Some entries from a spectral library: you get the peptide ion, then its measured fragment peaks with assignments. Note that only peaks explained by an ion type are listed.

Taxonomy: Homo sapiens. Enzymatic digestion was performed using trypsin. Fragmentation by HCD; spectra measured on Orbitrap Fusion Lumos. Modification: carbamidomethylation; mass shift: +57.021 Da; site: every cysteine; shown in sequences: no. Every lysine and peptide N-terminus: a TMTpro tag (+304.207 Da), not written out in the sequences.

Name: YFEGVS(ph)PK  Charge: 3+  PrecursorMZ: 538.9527
120.081	199	imm(F)
274.690	678	y2²⁺
305.214	198	whole tag
309.200	339	y3-H3PO4²⁺
358.734	240	y4-H3PO4²⁺
387.245	111	y5-H3PO4²⁺
451.320	999	y1
468.278	528	b1
506.293	557	precursor-H3PO4³⁺
548.372	466	y2
587.351	114	a2
615.346	579	b2
617.394	141	y3-H3PO4
744.388	515	b3
773.483	155	y5-H3PO4
801.409	786	b4
872.483	114	a5
900.476	117	b5
969.498	250	b6-H3PO4
ID confidence: near certain

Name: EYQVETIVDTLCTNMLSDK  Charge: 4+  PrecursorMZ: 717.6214
136.075	69	imm(Y)
229.118	62	VE internal
305.214	53	whole tag
316.149	59	VDT internal
376.128	80	CTN internal
434.257	184	b1
451.319	451	y1
507.168	53	CTNM internal
566.346	344	y2
597.320	192	b2
653.378	999	y3
725.378	842	b3
766.462	383	y4
824.446	345	b4
897.502	118	y5
953.489	237	b5
1011.545	100	y6
1036.525	401	b6-H2O
1054.536	234	b6
1112.592	100	y7
1149.610	67	b7-H2O
1167.620	95	b7
1266.689	63	b8
1272.623	70	y8
ID confidence: near certain

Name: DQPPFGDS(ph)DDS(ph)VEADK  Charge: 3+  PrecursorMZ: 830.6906
305.214	92	whole tag
420.241	300	b1
451.320	396	y1
520.305	95	a2
548.300	999	b2
566.346	350	y2
637.383	548	y3
645.353	118	b3
748.416	115	y4-H2O
766.426	476	y4
861.477	105	a5
865.493	43	y5
889.473	390	b5
946.494	167	b6
1061.521	57	b7
ID confidence: near certain